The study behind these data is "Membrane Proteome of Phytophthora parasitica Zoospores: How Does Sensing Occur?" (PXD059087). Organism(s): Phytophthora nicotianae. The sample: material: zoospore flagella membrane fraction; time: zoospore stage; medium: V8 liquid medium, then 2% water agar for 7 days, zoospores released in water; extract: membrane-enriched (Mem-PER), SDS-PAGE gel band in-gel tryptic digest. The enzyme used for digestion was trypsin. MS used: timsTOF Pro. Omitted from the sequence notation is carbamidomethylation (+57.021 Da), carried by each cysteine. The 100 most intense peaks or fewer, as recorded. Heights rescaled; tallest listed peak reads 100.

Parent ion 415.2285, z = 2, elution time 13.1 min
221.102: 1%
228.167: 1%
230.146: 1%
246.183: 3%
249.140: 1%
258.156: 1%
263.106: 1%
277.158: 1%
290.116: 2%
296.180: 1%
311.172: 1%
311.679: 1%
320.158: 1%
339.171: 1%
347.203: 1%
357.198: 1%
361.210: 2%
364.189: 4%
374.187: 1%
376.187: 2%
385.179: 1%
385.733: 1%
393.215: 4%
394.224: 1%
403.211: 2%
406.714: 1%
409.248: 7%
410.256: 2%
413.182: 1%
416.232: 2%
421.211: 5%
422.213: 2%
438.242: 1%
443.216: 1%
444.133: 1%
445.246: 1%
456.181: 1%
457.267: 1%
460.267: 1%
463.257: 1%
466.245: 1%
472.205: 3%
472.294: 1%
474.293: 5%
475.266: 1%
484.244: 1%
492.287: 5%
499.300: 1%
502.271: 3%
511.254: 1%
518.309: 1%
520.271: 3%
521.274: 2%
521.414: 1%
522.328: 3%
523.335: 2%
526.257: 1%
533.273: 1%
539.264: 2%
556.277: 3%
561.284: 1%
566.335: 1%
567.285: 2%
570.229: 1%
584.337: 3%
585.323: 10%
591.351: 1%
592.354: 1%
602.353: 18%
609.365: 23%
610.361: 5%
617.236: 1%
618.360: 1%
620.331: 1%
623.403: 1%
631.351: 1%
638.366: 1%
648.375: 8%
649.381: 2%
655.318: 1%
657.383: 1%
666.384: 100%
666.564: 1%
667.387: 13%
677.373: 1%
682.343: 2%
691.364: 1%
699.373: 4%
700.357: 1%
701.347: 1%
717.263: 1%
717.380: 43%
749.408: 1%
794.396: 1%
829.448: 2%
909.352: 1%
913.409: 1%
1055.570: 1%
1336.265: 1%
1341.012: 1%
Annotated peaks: [(246.183, "y_2"), (409.248, "y_3"), (522.328, "y_4"), (609.365, "y_5"), (666.384, "y_6"), (421.211, "b_4"), (591.351, "y_5-H2O"), (296.180, "y_5-H2O^2+"), (648.375, "y_6-H2O"), (290.116, "b_3-H2O"), (393.215, "a_4"), (406.714, "parent-NH3^2+"), (829.448, "parent"), (277.158, "LY internal"), (364.189, "SLY internal"), (463.257, "SLYV internal"), (422.213, "b_4 iso1"), (523.335, "y_4 iso1"), (592.354, "y_5-H2O iso1"), (649.381, "y_6-H2O iso1"), (667.387, "y_6 iso1")]
Match: YGSLYVK (near certain)
Mods: none; Chemical formula: C40H60N8O11; Calculated monoisotopic mass: 828.4382 Da; Mass error: +5.2 ppm; Matched intensity: 52%; Bonds covered: 5 of 6; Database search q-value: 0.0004; Measured neutral mass: 828.442 Da; Residues the ladder does not order: V6-K7